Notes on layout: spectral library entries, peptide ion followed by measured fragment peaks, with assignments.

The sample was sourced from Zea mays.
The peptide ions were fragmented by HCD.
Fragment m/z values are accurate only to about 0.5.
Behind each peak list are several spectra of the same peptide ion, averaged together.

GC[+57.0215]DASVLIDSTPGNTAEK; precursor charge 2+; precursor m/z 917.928
[
1432.85	0.05 y14 13C
1431.85	0.08 y14
1345.75	0.05 y13 13C
1344.76	0.11 y13
1247.79	0.12
1246.70	0.26 y12 13C
1245.68	0.52 y12
1228.70	0.04 y12-NH3
1134.57	0.08
1133.62	0.25 y11 13C
1132.64	0.45 y11
1115.67	0.04 y11-NH3
1021.53	0.06
1020.56	0.24 y10 13C
1019.55	0.60 y10
1002.51	0.07 y10-NH3
1001.47	0.05
905.52	0.13 y9 13C
904.51	0.37 y9
818.57	0.08 y8 13C
817.47	0.15 y8
798.33	0.06
718.37	0.06
717.43	0.38 y7 13C
716.46	1.00 y7
703.40	0.09 b7
699.48	0.10 y7-NH3
698.52	0.08
686.31	0.04
685.38	0.10 b7-H2O
659.45	0.04
658.48	0.05
640.43	0.08
622.25	0.05
619.41	0.05 y6
614.33	0.07
591.39	0.04 b6 13C
590.32	0.09 b6
588.49	0.04
572.32	0.12 b6-H2O
571.40	0.05
570.38	0.12
565.34	0.04
562.36	0.09 y5
555.35	0.06
554.40	0.06
553.27	0.04
545.32	0.05
544.30	0.06 y5-H2O
541.35	0.05
527.41	0.04
517.30	0.05
501.35	0.05
499.30	0.06
491.26	0.07 b5
486.38	0.07
485.34	0.06
484.27	0.19
474.36	0.04
473.24	0.08 b5-H2O
466.26	0.04
458.25	0.08
456.16	0.04
449.32	0.04 y4 13C
448.28	0.11 y4
446.30	0.07
441.24	0.05
428.28	0.05
416.19	0.04
413.35	0.06
410.37	0.05
404.24	0.11 b4
402.17	0.04
395.19	0.04
393.19	0.12
387.25	0.07
380.14	0.04
376.23	0.06 a4
371.21	0.05
356.34	0.04
355.07	0.07
353.25	0.05
347.17	0.16 y3
341.14	0.05
333.10	0.19 b3
301.22	0.05
282.29	0.04
276.12	0.10 y2
269.25	0.07
258.09	0.07
256.18	0.05
242.12	0.11
240.14	0.05
218.17	0.06 b2
209.23	0.08
201.11	0.05
187.16	0.04
147.14	0.06 y1
133.90	0.08
129.34	0.09
]
Confidence: 99%

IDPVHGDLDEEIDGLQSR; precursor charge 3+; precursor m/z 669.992
[
1222.62	0.05
1221.59	0.17 b11 13C
1220.61	0.37 b11
1192.68	0.04
1107.51	0.05
1092.57	0.07 b10 13C
1091.59	0.18 b10
1046.63	0.05 y9
993.51	0.07
992.52	0.17
978.49	0.06
968.59	0.08
967.60	0.17
966.60	0.06
964.57	0.05
963.57	0.06 b9 13C
962.57	0.13 b9
927.61	0.05
926.61	0.05
918.58	0.04 y8 13C
917.56	0.10 y8
899.54	0.04 y8-H2O
890.69	0.08 y16++
881.70	0.04
870.54	0.05
864.51	0.06
863.48	0.14
849.50	0.06
847.58	0.07 b8
796.43	0.06
792.63	0.12 y14++
789.52	0.12 y7 13C
788.55	0.33 y7
783.60	0.04
770.54	0.04 y7-H2O
768.52	0.05
735.48	0.07 b7 13C
734.47	0.25 b7
685.48	0.08
684.45	0.25
683.51	0.18
677.48	0.05
676.46	0.25 y6 13C
675.48	1.00 y6
667.38	0.07 b12++
661.50	0.06
658.39	0.06
657.40	0.06 y6-H2O
652.71	0.04
640.16	0.08
621.47	0.04
620.44	0.04
619.41	0.06 b6
611.45	0.04
610.67	0.04
562.38	0.09
561.41	0.16 y5 13C
560.44	0.74 y5
543.49	0.04
538.34	0.10
534.35	0.05
506.37	0.07
503.42	0.10 y4
496.62	0.05
458.38	0.04
432.41	0.06
423.34	0.04
391.29	0.05 y3 13C
390.34	0.18 y3
374.25	0.04
373.26	0.06 y3-NH3
372.29	0.04 y3-H2O
367.71	0.06
356.25	0.04
355.22	0.06
334.25	0.05
322.28	0.04
310.24	0.05
286.19	0.05
284.21	0.04
272.26	0.05
262.25	0.09 y2
259.14	0.05
258.17	0.04
256.17	0.04
245.18	0.07
244.22	0.11 y2-H2O
241.20	0.04
230.18	0.04
229.22	0.16 b2
226.20	0.04
214.23	0.04
201.23	0.11 a2
197.21	0.07
195.20	0.04
183.18	0.08
175.17	0.10 y1
143.15	0.04
136.09	0.11
129.45	0.10
]
Confidence: 99%

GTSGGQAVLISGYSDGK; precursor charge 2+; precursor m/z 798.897
[
1351.80	0.06 y14
1337.61	0.17
1294.77	0.08 y13
1237.76	0.06 y12
1220.70	0.05 y12-NH3
1166.57	0.07
1110.66	0.25 y11 13C
1109.70	0.48 y11
1051.50	0.10
1039.64	0.20 y10 13C
1038.64	0.53 y10
940.54	0.38 y9 13C
939.58	0.99 y9
922.49	0.14 y9-NH3
921.59	0.07 y9-H2O
827.48	0.19 y8 13C
826.48	0.64 y8
808.44	0.05 y8-H2O
791.48	0.13
771.52	0.05 b9
753.45	0.09 b9-H2O
736.46	0.06
726.49	0.05
714.36	0.25 y7 13C
713.43	1.00 y7
695.39	0.09 y7-H2O
677.42	0.08
658.42	0.08 b8
641.36	0.06
640.39	0.10 b8-H2O
627.39	0.13 y6 13C
626.40	0.37 y6
623.39	0.09
622.37	0.06
613.49	0.08
610.50	0.05
605.41	0.05
596.46	0.06
595.38	0.05
569.34	0.15 y5
562.45	0.07
559.34	0.09 b7
542.34	0.10
541.36	0.16 b7-H2O
524.32	0.10
523.28	0.07
514.40	0.05
510.29	0.07
506.39	0.07
500.38	0.08
497.24	0.04
492.32	0.05
488.32	0.06 b6
484.37	0.04
483.31	0.06
482.30	0.05
471.27	0.06
470.28	0.11 b6-H2O
455.39	0.06
453.25	0.10
452.29	0.07
435.22	0.07
434.28	0.04
414.38	0.05
413.28	0.08
407.22	0.07 y4 13C
406.27	0.32 y4
401.25	0.08
396.27	0.05
395.27	0.05
388.33	0.06 y4-H2O
384.29	0.07
383.14	0.05
377.32	0.05
368.24	0.06
366.17	0.08
359.28	0.05
356.23	0.06
342.25	0.09 b5-H2O
330.20	0.10
319.21	0.14 y3
314.26	0.08
312.22	0.05
308.22	0.04
285.20	0.09 b4-H2O
284.26	0.04
281.17	0.04
257.20	0.05
243.15	0.09
233.21	0.10
228.18	0.11 b3-H2O
219.16	0.07
204.19	0.24 y2
186.13	0.10 y2-H2O
183.13	0.05
171.18	0.06
159.06	0.06 b2
145.10	0.05
136.07	0.12 imm. Y
129.42	0.07
]
Confidence: 99%

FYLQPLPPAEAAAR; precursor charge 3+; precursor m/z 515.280
[
879.71	0.11
878.67	0.21
877.63	0.20
783.46	0.37 y8 13C
782.48	1.00 y8
764.40	0.08
762.48	0.09 b6
757.52	0.28
749.51	0.09
686.39	0.24
685.38	0.85 y7 or b13++
668.46	0.08
650.45	0.12
649.44	0.16 b5
644.41	0.28
634.52	0.09
633.67	0.10
632.39	0.09 b5-NH3
629.54	0.08
626.48	0.10
622.52	0.08
589.34	0.08 y6 13C
588.36	0.27 y6
583.32	0.16
567.98	0.08
558.40	0.08
553.40	0.12 b4 13C
552.35	0.30 b4
549.44	0.08
545.45	0.08
544.42	0.08
518.40	0.08 y5 13C
517.33	0.21 y5
511.38	0.12
506.59	0.08
497.36	0.08
493.28	0.09
473.39	0.09
444.35	0.08
441.23	0.11
439.47	0.15
424.30	0.18 b3
408.24	0.09
405.35	0.09
395.24	0.08
391.87	0.71 y8++
388.28	0.21 y4
379.27	0.07
371.32	0.28
358.09	0.08
351.26	0.09
343.23	0.31 y7++
341.21	0.12
339.22	0.08
334.14	0.09
322.23	0.08
319.17	0.09
317.26	0.07 y3
312.15	0.10
311.20	0.38 b2
302.14	0.11
298.20	0.08
295.31	0.08
284.15	0.11
283.20	0.36 a2
277.15	0.09
276.33	0.07
272.20	0.16
266.17	0.12
256.11	0.12
249.11	0.08
245.14	0.13
242.12	0.17
226.10	0.08
225.10	0.08
215.14	0.12
213.19	0.11
211.12	0.14
201.15	0.09
199.12	0.08
187.17	0.17
186.21	0.09
185.21	0.32
184.19	0.07
183.12	0.26
175.12	0.33 y1
173.07	0.24
169.11	0.11
167.05	0.10
159.07	0.08
158.01	0.10
157.02	0.09
155.12	0.10
147.11	0.16
143.08	0.23
141.13	0.09
136.05	0.28 imm. Y
130.07	0.14
129.11	0.20
120.20	0.10
]
Confidence: 99%

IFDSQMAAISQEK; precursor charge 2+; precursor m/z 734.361
[
1354.73	0.22 y12
1208.61	0.29 y11 13C
1207.69	0.71 y11
1092.59	0.32 y10
1005.61	0.20 y9
996.51	0.19
988.48	0.19
973.98	0.25
878.51	0.29 y8 13C
877.53	0.63 y8
867.75	0.24
866.54	0.29
863.20	0.21
859.61	0.25
844.39	0.19
834.59	0.20
806.53	0.19
776.92	0.19
774.48	0.19
758.52	0.18
747.51	0.20 y7 13C
746.46	0.66 y7
742.28	0.20
717.43	0.28
716.57	0.24
707.73	0.26
703.30	0.21
699.41	0.20
693.59	0.23
690.58	0.20
688.57	0.26
687.49	0.20
685.42	0.28
678.62	0.21
676.47	0.20 y6 13C
675.42	0.64 y6
672.44	0.21
669.68	0.22
664.58	0.26
659.47	0.30
658.34	0.23
657.51	0.26
654.33	0.19
651.93	0.19
649.81	0.22
638.14	0.18
623.05	0.18
620.33	0.20
619.43	0.28
618.51	0.26
607.30	0.20
604.46	0.57 y5 or y11++
603.30	0.31
597.86	0.18
584.28	0.21
570.47	0.19
563.52	0.23
561.68	0.19
546.11	0.24
522.50	0.21
491.35	0.87 y4
486.21	0.18
480.31	0.20
471.36	0.25
458.37	0.21
426.29	0.20
416.17	0.20
404.32	0.22 y3
400.07	0.21
398.96	0.18
387.12	0.29
386.28	0.20 y3-H2O
376.27	0.25 b3
373.27	0.26
359.26	0.26
355.22	0.19
276.17	0.21 y2
272.26	0.20
262.22	0.24
261.22	0.30 b2
258.29	0.30
244.31	0.26
233.22	1.00 a2
226.10	0.20
216.18	0.24
213.09	0.21
201.19	0.27
197.21	0.19
186.17	0.25
185.19	0.31
183.16	0.18
175.17	0.39
171.13	0.23
157.15	0.28
147.18	0.29 y1
141.18	0.20
137.26	0.19
135.99	0.50
130.19	0.27
129.28	0.70
]
Confidence: 99%